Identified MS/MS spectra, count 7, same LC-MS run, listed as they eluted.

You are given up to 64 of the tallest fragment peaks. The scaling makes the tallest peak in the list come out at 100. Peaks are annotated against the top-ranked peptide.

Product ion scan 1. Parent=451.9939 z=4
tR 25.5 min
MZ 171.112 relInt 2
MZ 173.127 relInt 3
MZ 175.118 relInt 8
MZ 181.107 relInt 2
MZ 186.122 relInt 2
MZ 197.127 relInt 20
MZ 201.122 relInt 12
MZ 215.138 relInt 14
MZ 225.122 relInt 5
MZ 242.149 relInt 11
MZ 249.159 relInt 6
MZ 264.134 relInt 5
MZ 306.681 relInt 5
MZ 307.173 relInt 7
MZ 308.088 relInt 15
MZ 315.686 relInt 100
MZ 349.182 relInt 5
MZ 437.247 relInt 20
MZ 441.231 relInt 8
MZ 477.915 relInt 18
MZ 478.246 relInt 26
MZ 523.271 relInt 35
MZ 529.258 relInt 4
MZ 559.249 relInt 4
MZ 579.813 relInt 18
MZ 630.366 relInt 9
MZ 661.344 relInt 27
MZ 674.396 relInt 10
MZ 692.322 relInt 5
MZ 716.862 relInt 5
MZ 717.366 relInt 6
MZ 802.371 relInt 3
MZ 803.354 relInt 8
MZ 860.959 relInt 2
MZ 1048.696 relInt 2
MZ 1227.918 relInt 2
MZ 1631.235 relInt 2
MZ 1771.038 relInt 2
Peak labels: [(175.118, "y1 +R"), (630.366, "y5"), (315.686, "y5++"), (437.247, "y7++ +KD"), (523.271, "y9++ +GD"), (349.182, "y9+++"), (579.813, "y10++ +I"), (661.344, "y11++ +Y"), (441.231, "y11+++"), (306.681, "y5-H2O++"), (307.173, "y5-NH3++"), (716.862, "y12-NH3++"), (225.122, "b2-H2O"), (215.138, "a2"), (171.112, "int(IG)"), (242.149, "int(IQ)"), (717.366, "y12-NH3++ iso1")]
Leading candidate: EIIQYIGDKDPTTRR, strong, 90%
Calculated mass: 1803.9479 Da

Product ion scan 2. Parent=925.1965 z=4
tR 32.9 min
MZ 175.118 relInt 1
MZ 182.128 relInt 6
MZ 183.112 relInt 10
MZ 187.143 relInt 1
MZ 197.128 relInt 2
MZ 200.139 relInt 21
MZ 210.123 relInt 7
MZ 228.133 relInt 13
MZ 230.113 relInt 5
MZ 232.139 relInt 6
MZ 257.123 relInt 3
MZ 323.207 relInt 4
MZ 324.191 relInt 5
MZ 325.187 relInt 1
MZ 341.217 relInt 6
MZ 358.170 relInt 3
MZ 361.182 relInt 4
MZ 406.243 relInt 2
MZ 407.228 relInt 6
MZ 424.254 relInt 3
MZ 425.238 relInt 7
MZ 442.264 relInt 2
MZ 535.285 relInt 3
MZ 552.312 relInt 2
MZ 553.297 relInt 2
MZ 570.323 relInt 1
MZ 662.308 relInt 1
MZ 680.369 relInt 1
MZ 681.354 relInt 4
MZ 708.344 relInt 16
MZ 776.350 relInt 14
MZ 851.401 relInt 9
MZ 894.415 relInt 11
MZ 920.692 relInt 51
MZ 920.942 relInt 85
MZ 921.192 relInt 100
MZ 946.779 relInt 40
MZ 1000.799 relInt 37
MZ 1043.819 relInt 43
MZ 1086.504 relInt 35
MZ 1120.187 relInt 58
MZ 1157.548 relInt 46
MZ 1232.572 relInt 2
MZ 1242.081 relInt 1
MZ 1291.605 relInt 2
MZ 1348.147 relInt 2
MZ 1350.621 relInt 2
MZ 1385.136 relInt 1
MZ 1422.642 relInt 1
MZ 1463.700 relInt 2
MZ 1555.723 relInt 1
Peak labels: [(175.118, "y1 +R"), (232.139, "y2 +G"), (361.182, "y3 +E"), (662.308, "y6 +ATE"), (776.350, "y7 +N"), (708.344, "y13++"), (851.401, "y24+++"), (894.415, "y25+++ +E"), (1000.799, "y28+++ +YGV"), (1157.548, "y32+++"), (228.133, "b2 +QV"), (341.217, "b3 +L"), (442.264, "b4 +T"), (570.323, "b5 +Q"), (1555.723, "y29-H2O++"), (210.123, "b2-H2O"), (323.207, "b3-H2O"), (324.191, "b3-NH3"), (424.254, "b4-H2O"), (425.238, "b4-NH3"), (552.312, "b5-H2O"), (553.297, "b5-NH3"), (680.369, "b6-H2O"), (681.354, "b6-NH3"), (200.139, "a2"), (920.692, "prec-H2O++++"), (920.942, "prec-NH3++++"), (197.128, "int(PV)"), (230.113, "int(TQ)"), (257.123, "int(QQ)"), (358.170, "int(TQQ)"), (921.192, "prec-NH3++++ iso1")]
Leading candidate: QVLTQQYGVESSRVDSVGYGETRPVADNATEEGR, strong, 90%
Calculated mass: 3696.7616 Da

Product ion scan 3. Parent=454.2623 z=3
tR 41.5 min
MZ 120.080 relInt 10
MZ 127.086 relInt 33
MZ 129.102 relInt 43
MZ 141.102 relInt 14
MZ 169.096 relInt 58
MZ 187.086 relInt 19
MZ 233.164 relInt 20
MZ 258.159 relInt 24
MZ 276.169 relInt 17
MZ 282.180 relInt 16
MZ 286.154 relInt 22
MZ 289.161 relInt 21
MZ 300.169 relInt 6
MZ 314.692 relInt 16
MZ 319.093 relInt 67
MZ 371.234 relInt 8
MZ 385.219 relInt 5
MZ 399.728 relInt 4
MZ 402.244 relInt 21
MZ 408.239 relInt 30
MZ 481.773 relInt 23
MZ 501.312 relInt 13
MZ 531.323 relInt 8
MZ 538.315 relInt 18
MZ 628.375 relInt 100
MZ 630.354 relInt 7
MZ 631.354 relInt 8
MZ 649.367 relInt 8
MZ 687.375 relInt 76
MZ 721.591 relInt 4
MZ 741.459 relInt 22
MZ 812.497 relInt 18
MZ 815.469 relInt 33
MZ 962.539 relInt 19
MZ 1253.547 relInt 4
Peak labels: [(289.161, "y3 +GGR"), (402.244, "y4 +I"), (501.312, "y5 +V"), (630.354, "y6 +E"), (687.375, "y7 +G"), (815.469, "y8 +K"), (408.239, "y8++"), (962.539, "y9 +F"), (481.773, "y9++"), (538.315, "y10++ +I"), (631.354, "y11++ +W"), (286.154, "b2 +VW"), (385.219, "y4-NH3"), (399.728, "y8-NH3++"), (258.159, "a2"), (276.169, "int(FK)"), (300.169, "int(WI)"), (120.080, "F immonium")]
Leading candidate: VWIFKGEVIGGR, very strong, 99%
Calculated mass: 1359.7663 Da

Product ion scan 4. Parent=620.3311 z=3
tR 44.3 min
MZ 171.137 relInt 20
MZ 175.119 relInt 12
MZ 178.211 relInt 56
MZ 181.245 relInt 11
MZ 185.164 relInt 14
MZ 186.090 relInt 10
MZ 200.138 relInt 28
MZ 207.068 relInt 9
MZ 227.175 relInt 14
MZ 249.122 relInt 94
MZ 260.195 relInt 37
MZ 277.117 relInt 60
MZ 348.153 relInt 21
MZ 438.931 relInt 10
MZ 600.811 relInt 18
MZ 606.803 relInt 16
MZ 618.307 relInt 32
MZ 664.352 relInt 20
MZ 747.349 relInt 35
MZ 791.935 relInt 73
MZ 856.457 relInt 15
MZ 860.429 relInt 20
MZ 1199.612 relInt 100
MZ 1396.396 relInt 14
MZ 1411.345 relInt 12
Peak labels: [(260.195, "y2 +LK"), (618.307, "y6"), (747.349, "y7 +E"), (860.429, "y8 +L"), (1199.612, "y11 +PEL"), (664.352, "y12++ +K"), (791.935, "y15++ +ALA"), (856.457, "y16++ +E"), (277.117, "b2 +FE"), (348.153, "b3 +A"), (249.122, "a2"), (200.138, "int(AK)"), (227.175, "int(LL)")]
Leading candidate: FEALAKPELLEGDADLK, very strong, 99%
Calculated mass: 1857.9724 Da

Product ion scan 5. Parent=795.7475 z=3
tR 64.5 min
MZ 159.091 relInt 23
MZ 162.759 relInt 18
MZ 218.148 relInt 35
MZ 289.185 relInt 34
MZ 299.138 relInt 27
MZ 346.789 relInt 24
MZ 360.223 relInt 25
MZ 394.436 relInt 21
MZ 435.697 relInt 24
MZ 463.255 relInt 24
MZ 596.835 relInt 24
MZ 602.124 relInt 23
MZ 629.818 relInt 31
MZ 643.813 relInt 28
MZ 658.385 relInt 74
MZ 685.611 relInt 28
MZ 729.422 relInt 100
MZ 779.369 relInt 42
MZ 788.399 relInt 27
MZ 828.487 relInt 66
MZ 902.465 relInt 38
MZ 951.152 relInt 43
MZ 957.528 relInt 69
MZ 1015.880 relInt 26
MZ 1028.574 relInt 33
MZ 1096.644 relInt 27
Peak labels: [(218.148, "y2 +AK"), (289.185, "y3 +A"), (360.223, "y4 +A"), (658.385, "y7 +AQV"), (729.422, "y8 +A"), (828.487, "y9 +V"), (957.528, "y10 +E"), (1028.574, "y11 +A"), (788.399, "y16++"), (643.813, "b12++"), (779.369, "b15++ +AAE")]
Leading candidate: VGEGIEKPVDDFAAEVAAQVAAAK, strong, 90%
Calculated mass: 2384.2224 Da

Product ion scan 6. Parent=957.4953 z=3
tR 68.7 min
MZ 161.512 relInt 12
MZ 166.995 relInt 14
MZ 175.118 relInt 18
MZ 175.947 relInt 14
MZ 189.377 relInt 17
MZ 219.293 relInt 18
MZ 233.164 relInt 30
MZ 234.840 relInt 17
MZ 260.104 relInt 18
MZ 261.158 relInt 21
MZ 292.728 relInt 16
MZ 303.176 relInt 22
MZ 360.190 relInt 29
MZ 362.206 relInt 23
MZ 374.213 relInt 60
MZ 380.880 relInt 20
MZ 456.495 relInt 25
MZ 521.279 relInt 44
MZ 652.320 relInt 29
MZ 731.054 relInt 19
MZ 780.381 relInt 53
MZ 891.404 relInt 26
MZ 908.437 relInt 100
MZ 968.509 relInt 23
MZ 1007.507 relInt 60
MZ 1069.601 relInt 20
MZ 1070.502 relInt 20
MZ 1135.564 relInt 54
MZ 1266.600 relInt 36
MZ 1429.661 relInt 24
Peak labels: [(175.118, "y1 +R"), (303.176, "y2 +Q"), (374.213, "y3 +A"), (521.279, "y4 +F"), (652.320, "y5 +M"), (780.381, "y6 +Q"), (908.437, "y7 +Q"), (1007.507, "y8 +V"), (1135.564, "y9 +Q"), (1266.600, "y10 +M"), (1429.661, "y11 +Y"), (261.158, "b2 +FL"), (362.206, "b3 +T"), (891.404, "y7-NH3"), (1069.601, "b10-H2O"), (233.164, "a2"), (260.104, "int(MQ)"), (360.190, "int(PVY)")]
Leading candidate: FLTLANADKLGTPVYMQVQQMFAQR, very strong, 99%
Calculated mass: 2869.4619 Da

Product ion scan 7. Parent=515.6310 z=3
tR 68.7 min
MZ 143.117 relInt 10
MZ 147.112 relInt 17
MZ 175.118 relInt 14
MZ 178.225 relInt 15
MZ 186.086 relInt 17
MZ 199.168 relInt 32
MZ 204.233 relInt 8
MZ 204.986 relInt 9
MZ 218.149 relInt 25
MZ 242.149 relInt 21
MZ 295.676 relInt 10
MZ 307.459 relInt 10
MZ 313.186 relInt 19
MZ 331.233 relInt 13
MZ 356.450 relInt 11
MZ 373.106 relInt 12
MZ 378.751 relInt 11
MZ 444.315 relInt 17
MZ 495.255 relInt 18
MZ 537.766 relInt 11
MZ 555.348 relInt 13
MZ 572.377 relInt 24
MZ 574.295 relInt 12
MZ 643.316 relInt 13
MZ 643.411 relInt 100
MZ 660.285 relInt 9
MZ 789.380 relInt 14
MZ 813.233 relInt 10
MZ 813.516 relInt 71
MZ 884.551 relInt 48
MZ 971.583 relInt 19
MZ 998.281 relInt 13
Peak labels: [(147.112, "y1 +K"), (971.583, "y10"), (242.149, "b3 +GAI"), (313.186, "b4 +A"), (574.295, "b6 +NF")]
Leading candidate: GAIANFTAGLAQLLGK, strong, 90%
Calculated mass: 1543.8722 Da

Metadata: Digestion: trypsin. MS instrument: Orbitrap Fusion Lumos | fragmentation: HCD.